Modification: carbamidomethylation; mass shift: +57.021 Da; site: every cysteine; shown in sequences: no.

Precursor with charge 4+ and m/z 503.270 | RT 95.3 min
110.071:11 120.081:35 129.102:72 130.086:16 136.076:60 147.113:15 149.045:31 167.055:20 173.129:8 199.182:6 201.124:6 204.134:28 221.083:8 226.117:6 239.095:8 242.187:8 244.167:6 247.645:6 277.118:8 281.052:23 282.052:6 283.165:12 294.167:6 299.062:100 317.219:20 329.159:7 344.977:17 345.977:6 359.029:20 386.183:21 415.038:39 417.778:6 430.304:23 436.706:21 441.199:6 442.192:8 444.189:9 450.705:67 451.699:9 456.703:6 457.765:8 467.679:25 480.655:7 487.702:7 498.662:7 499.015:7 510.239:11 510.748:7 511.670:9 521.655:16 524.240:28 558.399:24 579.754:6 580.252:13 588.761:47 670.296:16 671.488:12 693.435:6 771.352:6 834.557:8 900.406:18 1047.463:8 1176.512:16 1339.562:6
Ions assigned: imm H at 110.071; imm F at 120.081; y1-H2O+ at 129.102; y1-NH3+ at 130.086; imm Y at 136.076; y1+ at 147.113; VT-CO internal at 173.129; VT internal at 201.124; y2+ at 204.134; LK internal at 242.187; b4++ at 247.645; EF internal at 277.118; b2+ at 294.167; y3+ at 317.219; b5++ at 329.159; b6++ at 386.183; y7++ at 417.778; y4+ at 430.304; b7-NH3++ at 442.192; b7++ at 450.705; parent-NH3++++ at 499.015; b8++ at 524.240; y5+ at 558.399; b9-H2O++ at 579.754; b9-NH3++ at 580.252; b9++ at 588.761; b10++ at 670.296; y6+ at 671.488; b6+ at 771.352; y7+ at 834.557; b7+ at 900.406; b8+ at 1047.463; b9+ at 1176.512; b10+ at 1339.562
Proposed peptide: HRVTM[Dioxidation]NEFEYLKLLGK (90%)
Mods: dioxidation on M5
Explained intensity: 58%
Cleavages seen: 13 of 15
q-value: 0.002
Source protein: RAC-alpha serine/threonine-protein kinase (AKT1, P31749)
Protein positions: 143-158
Observed mass: 2009.051 Da

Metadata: Sample: Homo sapiens. The sample: strain: HEK293T; material: cells; genotype: HA-AKT1 overexpression; time: 48 h post transfection; extract: HA immunoprecipitation, AKT1 gel band. Enzyme used for proteolysis: trypsin. MS2 spectra: HCD, acquired on Orbitrap Fusion Lumos.